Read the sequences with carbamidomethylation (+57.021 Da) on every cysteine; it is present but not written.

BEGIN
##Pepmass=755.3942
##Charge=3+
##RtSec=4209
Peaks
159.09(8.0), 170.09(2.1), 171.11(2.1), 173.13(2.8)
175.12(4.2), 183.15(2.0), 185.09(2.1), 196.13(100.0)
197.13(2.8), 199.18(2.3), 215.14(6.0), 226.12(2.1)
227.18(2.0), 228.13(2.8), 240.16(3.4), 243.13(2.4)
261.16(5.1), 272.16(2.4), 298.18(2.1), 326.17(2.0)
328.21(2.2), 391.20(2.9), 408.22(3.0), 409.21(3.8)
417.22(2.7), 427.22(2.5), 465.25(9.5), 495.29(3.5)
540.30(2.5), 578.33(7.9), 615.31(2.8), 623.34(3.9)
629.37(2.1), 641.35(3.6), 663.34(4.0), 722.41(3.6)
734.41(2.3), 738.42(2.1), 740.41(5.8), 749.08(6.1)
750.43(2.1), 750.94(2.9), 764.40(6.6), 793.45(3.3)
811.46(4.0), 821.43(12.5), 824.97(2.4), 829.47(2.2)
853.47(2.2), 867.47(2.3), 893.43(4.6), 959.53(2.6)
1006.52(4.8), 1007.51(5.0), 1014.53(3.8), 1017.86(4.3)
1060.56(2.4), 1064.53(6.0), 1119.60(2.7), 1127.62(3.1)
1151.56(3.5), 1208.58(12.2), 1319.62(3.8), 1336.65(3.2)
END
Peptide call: ELTTLTVAVQGSGWGWLGFNK
Confidence: 0.99
Chemical formula: C105H158N26O30; Monoisotopic mass: 2263.1637 Da; Matched intensity: 34%; Bonds covered: 12 of 20; Protein: Superoxide dismutase [Mn], mitochondrial (Sod2, Q00637); Residues the ladder does not order: E1-L2, T3-A8, G15-W16, N20-K21
Explained peaks:
261.16	y2
408.22	y3
465.25	y4
578.33	y5
821.43	y7
1007.51	y8
1064.53	y9
1151.56	y10
1208.58	y11
1336.65	y12
243.13	b2
829.47	b8
391.20	y3-NH3
1319.62	y12-NH3
326.17	b3-H2O
427.22	b4-H2O
540.30	b5-H2O
641.35	b6-H2O
740.41	b7-H2O
811.46	b8-H2O
215.14	a2
272.16	internal-TVA
159.09	Imm-W

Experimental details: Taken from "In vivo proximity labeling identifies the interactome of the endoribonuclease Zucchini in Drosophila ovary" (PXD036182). Taxonomy: Drosophila melanogaster. Sample details: material: ovary; genotype: transgenic Zucchini-TurboID; treatment: bait: Zucchini-TurboID; extract: streptavidin-enriched biotinylated peptides. Digestion of the proteins employed trypsin. Note that the data were acquired on Orbitrap Eclipse with HCD fragmentation.